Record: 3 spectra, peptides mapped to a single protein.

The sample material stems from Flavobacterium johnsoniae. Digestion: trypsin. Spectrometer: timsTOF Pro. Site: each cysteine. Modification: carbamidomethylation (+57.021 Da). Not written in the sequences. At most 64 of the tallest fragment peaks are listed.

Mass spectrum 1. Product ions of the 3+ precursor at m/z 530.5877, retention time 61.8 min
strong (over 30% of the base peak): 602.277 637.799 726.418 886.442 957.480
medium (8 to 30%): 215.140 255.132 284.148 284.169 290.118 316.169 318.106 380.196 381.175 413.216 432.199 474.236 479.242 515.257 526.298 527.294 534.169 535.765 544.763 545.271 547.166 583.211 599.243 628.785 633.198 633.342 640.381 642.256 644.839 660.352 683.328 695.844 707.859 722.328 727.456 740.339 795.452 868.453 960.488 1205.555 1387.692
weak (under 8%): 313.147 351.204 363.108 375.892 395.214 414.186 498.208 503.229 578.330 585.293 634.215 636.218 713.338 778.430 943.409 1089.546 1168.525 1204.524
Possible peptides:
* AMLAN[Deamidated]MACSLIEHK (99%)
Annotation: y2 = 284.17, b3 = 316.17, int IEH = 380.20, y3 = 413.22, int CSLI = 474.24, y8^2+ = 479.24, y4 = 526.30, y9-18^2+ = 535.77, y9^2+ = 544.76, y10^2+ = 602.28, y11-18^2+ = 628.79, y11^2+ = 637.80, b13^2+ = 722.33, y6 = 726.42, y7 = 886.44, y8 = 957.48, y12 = 1387.69

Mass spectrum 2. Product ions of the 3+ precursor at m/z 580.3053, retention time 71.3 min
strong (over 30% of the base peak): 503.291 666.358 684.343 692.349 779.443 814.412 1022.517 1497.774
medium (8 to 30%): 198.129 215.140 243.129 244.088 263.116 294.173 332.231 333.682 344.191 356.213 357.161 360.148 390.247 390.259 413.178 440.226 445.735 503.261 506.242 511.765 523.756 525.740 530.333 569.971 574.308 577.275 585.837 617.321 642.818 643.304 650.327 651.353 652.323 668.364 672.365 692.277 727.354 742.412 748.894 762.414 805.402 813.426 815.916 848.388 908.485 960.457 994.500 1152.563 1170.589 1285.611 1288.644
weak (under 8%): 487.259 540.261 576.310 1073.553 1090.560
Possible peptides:
* IELVDFNELYNGGKK (99%)
Annotation: a2 = 215.14, y3 = 332.23, y6^2+ = 333.68, b3 = 356.21, y8-18^2+ = 445.74, y9-17^2+ = 503.26, y5 = 503.29, y9^2+ = 511.77, precursor-18^3+ = 574.31, y11^2+ = 642.82, y6 = 666.36, y12^2+ = 692.35, y13^2+ = 748.89, y7-17 = 762.41, y7 = 779.44, y14^2+ = 813.43, b7-17 = 814.41, y8 = 908.49, b8 = 960.46, y9 = 1022.52, b9 = 1073.55, y10-17 = 1152.56

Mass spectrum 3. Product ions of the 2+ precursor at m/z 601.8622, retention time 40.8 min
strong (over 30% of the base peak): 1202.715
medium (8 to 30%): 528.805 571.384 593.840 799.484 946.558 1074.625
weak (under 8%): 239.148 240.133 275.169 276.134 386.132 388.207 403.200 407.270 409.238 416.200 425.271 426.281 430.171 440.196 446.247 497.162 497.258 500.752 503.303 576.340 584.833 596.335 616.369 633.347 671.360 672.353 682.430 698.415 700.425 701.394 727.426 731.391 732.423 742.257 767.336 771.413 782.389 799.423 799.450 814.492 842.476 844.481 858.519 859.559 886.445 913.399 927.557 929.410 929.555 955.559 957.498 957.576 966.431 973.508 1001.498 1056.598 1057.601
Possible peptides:
* KQFVEPLITK (99%)
Annotation: b2-18 = 239.15, b2-17 = 240.13, b4 = 503.30, b9^2+ = 528.81, y5 = 571.38, y6 = 700.43, y7 = 799.48, b7 = 842.48, y8 = 946.56, b8 = 955.56, b9 = 1056.60, y9-17 = 1057.60, y9 = 1074.63, precursor = 1202.72

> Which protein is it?
Large ribosomal subunit protein bL17 (rplQ, A5FN14).

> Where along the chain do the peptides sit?
AMLANMACSLIEHK (19-32), KQFVEPLITK (45-54), IELVDFNELYNGGKK (113-127).

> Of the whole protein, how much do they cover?
The peptides cover 39 of the 163 residues, i.e. 24%.